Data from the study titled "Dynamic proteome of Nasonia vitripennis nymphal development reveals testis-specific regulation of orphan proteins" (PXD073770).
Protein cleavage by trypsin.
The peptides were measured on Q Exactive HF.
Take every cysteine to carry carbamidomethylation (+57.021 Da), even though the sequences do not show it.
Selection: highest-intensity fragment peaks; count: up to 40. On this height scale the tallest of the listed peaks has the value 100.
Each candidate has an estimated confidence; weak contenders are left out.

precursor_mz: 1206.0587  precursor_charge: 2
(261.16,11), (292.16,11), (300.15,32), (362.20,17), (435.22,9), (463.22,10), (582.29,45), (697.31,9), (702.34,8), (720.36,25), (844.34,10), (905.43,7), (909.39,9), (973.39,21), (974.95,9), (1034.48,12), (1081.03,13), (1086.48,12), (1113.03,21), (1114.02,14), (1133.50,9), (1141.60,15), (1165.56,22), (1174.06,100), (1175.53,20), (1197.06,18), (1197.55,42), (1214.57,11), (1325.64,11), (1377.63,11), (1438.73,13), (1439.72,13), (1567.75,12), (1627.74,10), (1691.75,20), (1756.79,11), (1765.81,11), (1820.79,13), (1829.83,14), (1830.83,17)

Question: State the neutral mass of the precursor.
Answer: 2410.103 Da. Working: subtract the proton mass 1.00728 from the m/z, then multiply by 2.

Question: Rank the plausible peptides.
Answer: ADLYKEGQEYKIEM[+15.9949]DGYTNK (very strong, 99%)

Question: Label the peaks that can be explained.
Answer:
prec-CH4SO 2+	1174.06
y5	582.29
b10	1197.55
b3	300.15
b6	720.36
y8	973.39
y18 2+	1113.03
y14	1691.75
prec-H2O 2+	1197.06
b15 isotope	1830.83
y3	362.20
b15	1829.83
y18-CH4SO 2+	1081.03
b12	1438.73
y15	1820.79
b13	1567.75
b9	1034.48
y9	1086.48
y2	261.16
b11	1325.64
y10	1214.57
internal-YK	292.16
y11	1377.63
y7	844.34
b4	463.22
a4	435.22
y8-CH4SO	909.39
y16 2+	974.95
y6	697.31
b6-H2O	702.34
b8	905.43

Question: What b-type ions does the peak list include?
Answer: b3, b4, b6, b8, b9, b10, b11, b12, b13 and b15.

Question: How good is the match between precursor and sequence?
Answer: The error is +1.2 ppm, given a calculated m/z of 1206.0572.

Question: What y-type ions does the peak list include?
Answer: y2, y3, y5, y6, y7, y8, y9, y10, y11, y14, y15, y16 and y18.

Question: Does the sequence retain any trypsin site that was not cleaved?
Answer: The peptide has 2, after K5 and K11.